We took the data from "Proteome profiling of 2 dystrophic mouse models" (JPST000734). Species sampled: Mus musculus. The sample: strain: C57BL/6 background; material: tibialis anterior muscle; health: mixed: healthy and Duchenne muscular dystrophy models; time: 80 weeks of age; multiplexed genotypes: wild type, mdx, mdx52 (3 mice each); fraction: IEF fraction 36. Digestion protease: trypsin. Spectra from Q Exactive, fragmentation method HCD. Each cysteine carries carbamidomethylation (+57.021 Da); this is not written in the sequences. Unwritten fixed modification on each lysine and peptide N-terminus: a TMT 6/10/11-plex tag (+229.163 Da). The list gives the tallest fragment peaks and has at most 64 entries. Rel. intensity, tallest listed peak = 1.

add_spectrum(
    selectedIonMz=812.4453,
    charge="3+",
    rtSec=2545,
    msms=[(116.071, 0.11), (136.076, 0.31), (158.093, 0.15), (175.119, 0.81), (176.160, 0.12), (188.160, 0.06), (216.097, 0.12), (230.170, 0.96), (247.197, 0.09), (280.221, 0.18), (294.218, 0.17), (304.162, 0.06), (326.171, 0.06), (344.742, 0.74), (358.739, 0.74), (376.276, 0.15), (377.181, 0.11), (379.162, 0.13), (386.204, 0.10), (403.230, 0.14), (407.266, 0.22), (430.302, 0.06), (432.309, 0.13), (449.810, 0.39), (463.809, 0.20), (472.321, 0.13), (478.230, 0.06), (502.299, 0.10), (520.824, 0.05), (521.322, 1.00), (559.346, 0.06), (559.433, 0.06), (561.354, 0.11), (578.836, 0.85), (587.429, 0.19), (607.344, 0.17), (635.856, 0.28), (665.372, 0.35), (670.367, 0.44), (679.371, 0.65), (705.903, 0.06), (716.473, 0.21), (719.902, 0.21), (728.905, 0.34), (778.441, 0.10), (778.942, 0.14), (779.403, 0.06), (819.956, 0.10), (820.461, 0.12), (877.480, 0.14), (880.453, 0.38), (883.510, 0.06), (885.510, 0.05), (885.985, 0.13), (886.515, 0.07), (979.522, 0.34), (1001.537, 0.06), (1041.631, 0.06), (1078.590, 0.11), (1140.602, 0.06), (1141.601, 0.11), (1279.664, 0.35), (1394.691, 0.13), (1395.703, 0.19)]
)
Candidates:
1) KEPLDDGGSVVTNYVVER (confident)
Modified residues: only the fixed ones
Explained intensity: 78%
Cleavages seen: 17 of 17
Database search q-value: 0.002
Source protein: Titin (Ttn, A2ASS6)
Organism: Mus musculus
Neutral mass: 2434.314 Da
Residues the ladder does not order: none
Peak identities:
Y immonium	136.076
y1-NH3	158.093
y1	175.119
internal TN	216.097
whole tag	230.170
b1²⁺	294.218
y2	304.162
internal PLD	326.171
b2²⁺	358.739
internal NYV	377.181
internal TNY	379.162
y3-NH3	386.204
y3	403.230
b3²⁺	407.266
b4²⁺	463.809
internal VTNY	478.230
y4	502.299
b5²⁺	521.322
a1	559.433
b6²⁺	578.836
b1	587.429
b7²⁺	607.344
b8²⁺	635.856
b9-H2O²⁺	670.367
b9²⁺	679.371
b2	716.473
b10-H2O²⁺	719.902
b10²⁺	728.905
b11²⁺	778.441
b11²⁺ iso1	778.942
y6	779.403
b12-H2O²⁺	819.956
b12-H2O²⁺ iso1	820.461
b13-NH3²⁺	877.480
y7	880.453
b13²⁺	885.985
y8	979.522
b5	1041.631
y9	1078.590
y12	1279.664
y13	1394.691
y13 iso1	1395.703